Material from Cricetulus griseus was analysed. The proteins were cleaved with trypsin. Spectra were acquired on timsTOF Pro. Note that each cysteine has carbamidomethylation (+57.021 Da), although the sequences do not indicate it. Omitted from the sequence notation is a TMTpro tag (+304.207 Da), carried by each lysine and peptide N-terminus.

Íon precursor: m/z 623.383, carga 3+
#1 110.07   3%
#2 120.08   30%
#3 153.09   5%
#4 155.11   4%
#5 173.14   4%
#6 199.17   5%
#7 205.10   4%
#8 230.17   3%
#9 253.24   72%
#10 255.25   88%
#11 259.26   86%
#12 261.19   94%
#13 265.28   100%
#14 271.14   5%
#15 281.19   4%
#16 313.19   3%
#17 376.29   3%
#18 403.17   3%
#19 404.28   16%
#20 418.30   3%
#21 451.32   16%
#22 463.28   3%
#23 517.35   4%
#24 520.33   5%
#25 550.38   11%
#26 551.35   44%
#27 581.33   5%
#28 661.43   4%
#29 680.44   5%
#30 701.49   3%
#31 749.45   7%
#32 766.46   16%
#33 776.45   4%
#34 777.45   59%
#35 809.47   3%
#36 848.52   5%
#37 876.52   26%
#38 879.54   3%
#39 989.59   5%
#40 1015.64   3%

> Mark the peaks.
[(451.32, "y1 +K"), (766.46, "y4 +SEV"), (879.54, "y5 +L"), (404.28, "b1 +V"), (551.35, "b2 +F"), (777.45, "b4 +PE"), (876.52, "b5 +V"), (989.59, "b6 +L"), (661.43, "y3-H2O"), (376.29, "a1"), (749.45, "a4"), (848.52, "a5"), (120.08, "Imm-F")]

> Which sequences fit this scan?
{"VFPEVLLSEVK": "secure, 99%"}

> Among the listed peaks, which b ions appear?
b1, b2, b4, b5 and b6.

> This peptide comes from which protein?
Pantetheinase (Vnn1, G3I740), residues 436 to 446.